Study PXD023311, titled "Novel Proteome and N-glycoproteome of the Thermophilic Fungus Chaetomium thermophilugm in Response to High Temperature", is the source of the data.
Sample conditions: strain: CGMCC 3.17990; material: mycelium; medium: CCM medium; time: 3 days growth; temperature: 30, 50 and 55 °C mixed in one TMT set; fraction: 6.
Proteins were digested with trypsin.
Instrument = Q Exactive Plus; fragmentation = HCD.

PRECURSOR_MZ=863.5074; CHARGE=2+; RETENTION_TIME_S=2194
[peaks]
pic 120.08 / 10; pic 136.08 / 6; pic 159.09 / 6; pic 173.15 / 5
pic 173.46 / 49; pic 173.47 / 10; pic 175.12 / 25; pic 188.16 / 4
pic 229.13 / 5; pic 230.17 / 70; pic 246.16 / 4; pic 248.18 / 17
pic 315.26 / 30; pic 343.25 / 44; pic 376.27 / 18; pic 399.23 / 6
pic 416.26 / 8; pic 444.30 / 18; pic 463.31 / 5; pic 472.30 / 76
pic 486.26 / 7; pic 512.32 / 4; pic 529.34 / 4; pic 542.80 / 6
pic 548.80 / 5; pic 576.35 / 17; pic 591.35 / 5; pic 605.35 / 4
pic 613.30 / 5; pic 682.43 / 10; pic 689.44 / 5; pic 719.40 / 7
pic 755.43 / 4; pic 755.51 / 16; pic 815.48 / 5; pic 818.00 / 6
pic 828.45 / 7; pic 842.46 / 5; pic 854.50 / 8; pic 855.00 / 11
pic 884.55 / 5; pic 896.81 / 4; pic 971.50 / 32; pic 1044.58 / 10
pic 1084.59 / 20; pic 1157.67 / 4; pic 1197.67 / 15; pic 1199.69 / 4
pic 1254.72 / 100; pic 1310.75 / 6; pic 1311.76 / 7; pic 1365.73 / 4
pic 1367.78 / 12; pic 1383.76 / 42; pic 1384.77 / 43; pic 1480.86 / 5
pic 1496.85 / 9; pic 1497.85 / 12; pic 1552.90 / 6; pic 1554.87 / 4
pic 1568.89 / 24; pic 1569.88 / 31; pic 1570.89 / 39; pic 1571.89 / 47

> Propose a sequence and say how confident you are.
1. [+229.1629]-IEPLC[+57.0215]ELLLGIAR (near certain)

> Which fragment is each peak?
{"y1": 175.12, "y2-NH3": 229.13, "tag ion": 230.17, "y2": 246.16, "a1": 315.26, "b1": 343.25, "y4-NH3": 399.23, "y4": 416.26, "a2": 444.30, "b2": 472.30, "y5-NH3": 512.32, "y5": 529.34, "internal PLC[+57.0215]EL": 613.30, "b4": 682.43, "y7": 755.51, "b5": 842.46, "precursor-H2O 2+": 854.50, "precursor-NH3 2+": 855.00, "y8": 884.55, "b6": 971.50, "y9": 1044.58, "b7": 1084.59, "y10": 1157.67, "b8": 1197.67, "y11": 1254.72, "b9": 1310.75, "b9 iso1": 1311.76, "b10": 1367.78, "y12": 1383.76, "y12 iso1": 1384.77, "b11": 1480.86}

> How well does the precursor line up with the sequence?
The calculated value is m/z 863.5104, and the resulting error is -3.4 ppm.

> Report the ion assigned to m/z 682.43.
mz=682.43; ion=b4; description=the first 4 residues (IEPL), charge 1+

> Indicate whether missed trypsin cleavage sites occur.
The peptide contains none.